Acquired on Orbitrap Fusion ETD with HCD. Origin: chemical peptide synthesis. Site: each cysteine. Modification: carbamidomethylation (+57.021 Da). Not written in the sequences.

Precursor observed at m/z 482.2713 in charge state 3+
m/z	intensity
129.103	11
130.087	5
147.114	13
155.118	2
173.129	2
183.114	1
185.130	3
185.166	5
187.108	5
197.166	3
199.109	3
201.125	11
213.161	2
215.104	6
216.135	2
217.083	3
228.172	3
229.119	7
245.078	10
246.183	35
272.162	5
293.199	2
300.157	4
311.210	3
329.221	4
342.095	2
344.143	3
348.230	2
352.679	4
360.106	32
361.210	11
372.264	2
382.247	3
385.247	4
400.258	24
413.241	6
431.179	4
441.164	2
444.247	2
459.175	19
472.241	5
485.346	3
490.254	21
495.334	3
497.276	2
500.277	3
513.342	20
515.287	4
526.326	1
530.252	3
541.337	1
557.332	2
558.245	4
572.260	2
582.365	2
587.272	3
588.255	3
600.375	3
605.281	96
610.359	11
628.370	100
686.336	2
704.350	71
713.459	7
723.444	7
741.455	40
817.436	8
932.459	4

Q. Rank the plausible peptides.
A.
1. KSLALDIVDEDVK	high

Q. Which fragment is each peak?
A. 129.103 = y1-H2O; 130.087 = y1-NH3; 147.114 = y1; 173.129 = int SL-CO; 183.114 = int SL-H2O; 185.130 = int LA; 185.166 = int IV-CO; 187.108 = int VD-CO; 199.109 = b2-NH3; 201.125 = int SL; 213.161 = int IV; 215.104 = int VD; 216.135 = b2; 217.083 = int DE-CO; 228.172 = y2-H2O; 229.119 = int LD; 245.078 = int DE; 246.183 = y2; 272.162 = int SLA; 300.157 = int ALD; 311.210 = b3-H2O; 329.221 = b3; 342.095 = int DED-H2O; 344.143 = int VDE; 352.679 = y6++; 360.106 = int DED; 361.210 = y3; 372.264 = a4; 382.247 = b4-H2O; 385.247 = int SLAL; 400.258 = b4; 413.241 = int LALD; 459.175 = int VDED; 472.241 = y4-H2O; 485.346 = a5; 490.254 = y4; 495.334 = b5-H2O; 513.342 = b5; 587.272 = y5-H2O; 588.255 = y5-NH3; 600.375 = a6; 605.281 = y5; 610.359 = b6-H2O; 628.370 = b6; 686.336 = y6-H2O; 704.350 = y6; 713.459 = a7; 723.444 = b7-H2O; 741.455 = b7; 817.436 = y7; 932.459 = y8

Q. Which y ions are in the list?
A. y1, y2, y3, y4, y5, y6, y7 and y8.

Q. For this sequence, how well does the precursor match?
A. Taking 482.2680 as the calculated m/z, the error equals +6.9 ppm.